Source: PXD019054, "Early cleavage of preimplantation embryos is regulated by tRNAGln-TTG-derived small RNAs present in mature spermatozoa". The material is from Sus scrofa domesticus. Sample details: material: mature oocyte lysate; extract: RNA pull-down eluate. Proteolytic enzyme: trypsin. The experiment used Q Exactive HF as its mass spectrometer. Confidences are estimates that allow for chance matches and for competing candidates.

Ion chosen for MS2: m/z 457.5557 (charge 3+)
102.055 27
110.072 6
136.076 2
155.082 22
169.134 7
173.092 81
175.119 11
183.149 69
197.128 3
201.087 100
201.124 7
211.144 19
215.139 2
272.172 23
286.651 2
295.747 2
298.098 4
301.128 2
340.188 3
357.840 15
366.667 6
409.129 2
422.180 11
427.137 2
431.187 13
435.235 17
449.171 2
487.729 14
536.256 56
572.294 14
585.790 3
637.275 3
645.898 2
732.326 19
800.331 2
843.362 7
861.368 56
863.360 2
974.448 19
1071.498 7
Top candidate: AEVPIEC[Carbamidomethyl]HYPR
Est. probability: 0.99
Alternative assignments: nothing close
PTMs: carbamidomethylation on C7
Intensity explained: 94%
Backbone bonds with an ion: 9 of 10
Fragment assignments: E immonium 102.06 | H immonium 110.07 | Y immonium 136.08 | internal VP-CO 169.13 | a2 173.09 | y1 175.12 | internal PI-CO 183.15 | internal VP 197.13 | b2 201.09 | internal PI 211.14 | y2 272.17 | y4^2 286.65 | internal C[Carbamidomethyl]H 298.10 | internal HY 301.13 | internal PIE 340.19 | y8^3 357.84 | y5^2 366.67 | internal EC[Carbamidomethyl]H-H2O 409.13 | y6-H2O^2 422.18 | internal EC[Carbamidomethyl]H 427.14 | y6^2 431.19 | y3 435.24 | y7^2 487.73 | y8^2 536.26 | y4 572.29 | y9^2 585.79 | internal PIEC[Carbamidomethyl]H 637.28 | y5 732.33 | y6-H2O 843.36 | y6 861.37 | y7 974.45 | y8 1071.50